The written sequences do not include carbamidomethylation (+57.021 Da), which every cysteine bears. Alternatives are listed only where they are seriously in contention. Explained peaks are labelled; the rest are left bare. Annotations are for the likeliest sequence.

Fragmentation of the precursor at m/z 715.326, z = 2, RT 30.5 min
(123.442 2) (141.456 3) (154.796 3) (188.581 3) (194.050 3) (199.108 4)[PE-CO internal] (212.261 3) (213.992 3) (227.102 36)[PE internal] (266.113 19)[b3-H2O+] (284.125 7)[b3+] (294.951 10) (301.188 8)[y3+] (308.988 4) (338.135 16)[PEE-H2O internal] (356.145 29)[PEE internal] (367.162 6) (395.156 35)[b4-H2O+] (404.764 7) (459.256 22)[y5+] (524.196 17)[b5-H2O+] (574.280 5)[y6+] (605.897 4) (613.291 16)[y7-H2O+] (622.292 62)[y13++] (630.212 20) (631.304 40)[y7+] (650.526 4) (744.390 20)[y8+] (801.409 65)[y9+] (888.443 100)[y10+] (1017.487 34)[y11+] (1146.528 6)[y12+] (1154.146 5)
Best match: Q(+0.98)GPEESGLGDGTGPK [very high]
Explained intensity: 87% | Protein match: Unconventional myosin-XVIIIa (MYO18A, Q92614) | Stretches of unproven order: Q1-G2, G11-T12, G13-K15

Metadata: Sample species: Homo sapiens. The digest was prepared with trypsin. Peptides were fragmented with HCD.